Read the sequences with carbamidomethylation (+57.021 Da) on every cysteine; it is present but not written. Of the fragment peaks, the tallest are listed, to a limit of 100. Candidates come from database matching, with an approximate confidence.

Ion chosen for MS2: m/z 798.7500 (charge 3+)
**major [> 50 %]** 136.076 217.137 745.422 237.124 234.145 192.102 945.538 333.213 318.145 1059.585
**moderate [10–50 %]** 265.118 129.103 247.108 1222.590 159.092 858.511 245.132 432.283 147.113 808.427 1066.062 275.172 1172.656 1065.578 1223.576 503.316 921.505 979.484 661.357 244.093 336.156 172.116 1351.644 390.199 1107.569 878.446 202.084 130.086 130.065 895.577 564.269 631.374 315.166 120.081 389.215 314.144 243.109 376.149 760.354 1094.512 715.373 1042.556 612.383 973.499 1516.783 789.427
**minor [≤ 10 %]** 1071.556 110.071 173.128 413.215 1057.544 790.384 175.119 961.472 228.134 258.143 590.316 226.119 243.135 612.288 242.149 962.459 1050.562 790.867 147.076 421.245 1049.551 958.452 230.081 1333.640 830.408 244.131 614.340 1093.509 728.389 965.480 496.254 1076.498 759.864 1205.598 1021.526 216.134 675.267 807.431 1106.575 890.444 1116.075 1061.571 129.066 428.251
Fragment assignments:
- 147.113: y1
- 234.145: y2
- 333.213: y3
- 432.283: y4
- 503.316: y5
- 631.374: y6
- 745.422: y7
- 858.511: y8
- 945.538: y9
- 1059.585: y10
- 1172.656: y11
- 1516.783: y14
- 973.499: y17^2
- 1065.578: y19^2
- 1116.075: y20^2
- 265.118: b2
- 336.156: b3
- 564.269: b5
- 878.446: b7
- 979.484: b8
- 1094.512: b9
- 1222.590: b10
- 129.103: y1-H2O
- 130.086: y1-NH3
- 216.134: y2-H2O
- 614.340: y6-NH3
- 728.389: y7-NH3
- 421.245: y8-NH3^2
- 1042.556: y10-NH3
- 1021.526: y18-NH3^2
- 1107.569: y20-NH3^2
- 247.108: b2-H2O
- 318.145: b3-H2O
- 961.472: b8-H2O
- 962.459: b8-NH3
- 1076.498: b9-H2O
- 759.864: b13-H2O^2
- 760.354: b13-NH3^2
- 237.124: a2
- 202.084: internal NS
- 228.134: internal LN
- 242.149: internal QL
- 243.109: internal NQ
- 244.093: internal N(+0.98)Q
- 244.131: internal DK
- 314.144: internal NQA
- 315.166: internal LNS
- 413.215: internal NQAV
- 428.251: internal ALDK
- 136.076: Imm-Y
- 159.092: Imm-W
Plausible peptides:
1. YTALDKWTN(+0.98)QLNSLNQAVVSK, 90%
2. YTALDKWTNQ(+0.98)LNSLNQAVVSK, 5%
Same sequence; the site is what is uncertain.
Modified residues: deamidation on N9; Chemical formula: C106H168N28O35; Calculated mass: 2393.2227 Da; Precursor error: +2.3 ppm; Explained intensity: 65%; Cleavages seen: 19 of 20; Protein's organism: Homo sapiens; Neutral mass: 2393.228 Da; Order not shown by the fragments: K6-W7

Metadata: Sampled organism(s): Homo sapiens. Cleavage enzyme: trypsin. The fragments were produced by HCD.